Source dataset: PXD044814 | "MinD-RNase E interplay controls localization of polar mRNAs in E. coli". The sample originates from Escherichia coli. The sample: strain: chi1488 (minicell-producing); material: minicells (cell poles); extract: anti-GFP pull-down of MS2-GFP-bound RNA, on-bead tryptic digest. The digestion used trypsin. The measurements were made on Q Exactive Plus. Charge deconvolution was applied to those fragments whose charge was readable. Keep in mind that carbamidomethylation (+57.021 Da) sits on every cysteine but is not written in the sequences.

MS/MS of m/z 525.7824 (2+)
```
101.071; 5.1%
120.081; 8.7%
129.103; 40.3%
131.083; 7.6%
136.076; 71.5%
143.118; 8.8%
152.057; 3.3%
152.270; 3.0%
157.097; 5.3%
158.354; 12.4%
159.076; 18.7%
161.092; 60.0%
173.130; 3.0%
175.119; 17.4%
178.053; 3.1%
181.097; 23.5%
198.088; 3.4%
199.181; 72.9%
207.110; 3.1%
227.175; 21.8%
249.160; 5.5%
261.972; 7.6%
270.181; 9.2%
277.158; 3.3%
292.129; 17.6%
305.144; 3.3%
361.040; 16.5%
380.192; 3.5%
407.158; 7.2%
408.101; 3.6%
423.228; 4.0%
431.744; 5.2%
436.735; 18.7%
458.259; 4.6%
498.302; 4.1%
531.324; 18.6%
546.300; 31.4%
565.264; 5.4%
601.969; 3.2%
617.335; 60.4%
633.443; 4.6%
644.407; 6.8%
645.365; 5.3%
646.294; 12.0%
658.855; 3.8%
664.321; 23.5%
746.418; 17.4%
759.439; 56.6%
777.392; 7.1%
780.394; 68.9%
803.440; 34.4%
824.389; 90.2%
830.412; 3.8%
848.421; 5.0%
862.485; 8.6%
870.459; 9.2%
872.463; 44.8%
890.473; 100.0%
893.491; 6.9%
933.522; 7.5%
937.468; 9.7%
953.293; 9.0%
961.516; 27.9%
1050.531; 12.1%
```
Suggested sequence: LIDRFTGSAA
Confidence in the match: 99%
Could also be: none in contention
PTMs: none | Elemental formula: C46H75N13O15 | Precursor mass error: -0.3 ppm | Backbone bonds with an ion: 8 of 9 | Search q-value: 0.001 | Protein match: Probable protease SohB (sohB, P0AG14) | Location: 321-330 | Protein's organism: Escherichia coli | Observed mass: 1049.550 Da
Peak assignments: {"y2": 161.092, "y4": 305.144, "y8": 824.389, "y9": 937.468, "b2": 227.175, "b4": 498.302, "b5": 645.365, "b6": 746.418, "b7": 803.440, "b8": 890.473, "b9": 961.516, "b8-H2O": 872.463, "b8-H2O²⁺": 436.735, "a2": 199.181, "TG-CO internal": 131.083, "TG internal": 159.076, "Imm-F": 120.081}